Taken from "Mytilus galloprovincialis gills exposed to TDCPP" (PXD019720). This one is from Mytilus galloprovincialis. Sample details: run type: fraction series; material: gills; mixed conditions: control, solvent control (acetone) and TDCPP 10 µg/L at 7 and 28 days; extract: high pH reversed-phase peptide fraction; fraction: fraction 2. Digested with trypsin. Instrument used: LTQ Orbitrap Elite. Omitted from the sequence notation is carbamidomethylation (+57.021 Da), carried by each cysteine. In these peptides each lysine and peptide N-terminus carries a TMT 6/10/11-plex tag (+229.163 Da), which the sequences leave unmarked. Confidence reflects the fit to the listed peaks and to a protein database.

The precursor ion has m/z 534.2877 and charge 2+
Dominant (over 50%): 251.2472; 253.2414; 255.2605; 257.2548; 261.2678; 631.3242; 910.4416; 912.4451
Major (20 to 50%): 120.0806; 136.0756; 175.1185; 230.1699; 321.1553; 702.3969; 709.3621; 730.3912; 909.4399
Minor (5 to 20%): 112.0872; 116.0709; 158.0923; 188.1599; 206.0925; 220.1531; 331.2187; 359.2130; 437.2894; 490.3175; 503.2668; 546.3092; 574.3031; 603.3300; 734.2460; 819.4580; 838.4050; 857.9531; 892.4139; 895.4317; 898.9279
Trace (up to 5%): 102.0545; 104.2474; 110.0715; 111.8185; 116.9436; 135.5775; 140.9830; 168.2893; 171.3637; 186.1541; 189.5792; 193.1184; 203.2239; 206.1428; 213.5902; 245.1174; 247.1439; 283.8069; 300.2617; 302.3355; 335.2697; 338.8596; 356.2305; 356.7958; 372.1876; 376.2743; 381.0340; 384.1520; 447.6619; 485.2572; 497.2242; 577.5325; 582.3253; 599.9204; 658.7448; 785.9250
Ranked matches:
1) EGSAGVYR (95%)
Error: -0.2 ppm
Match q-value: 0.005
Source protein: Sulfotransferase domain-containing protein (MGAL_10B039378, A0A8B6GB56)
Species: Mytilus galloprovincialis
Interpreted peaks: y1+ 175.1185, y7+ 709.3621, b1+ 359.2130, b3+ 503.2668, b4+ 574.3031, b5+ 631.3242, b6+ 730.3912, y1-NH3+ 158.0923, y2-NH3+ 321.1553, b3-H2O+ 485.2572, a1+ 331.2187, a4+ 546.3092, a5+ 603.3300, a6+ 702.3969, immonium E 102.0545, immonium R-NH3 112.0872, immonium Y 136.0756, whole tag 230.1699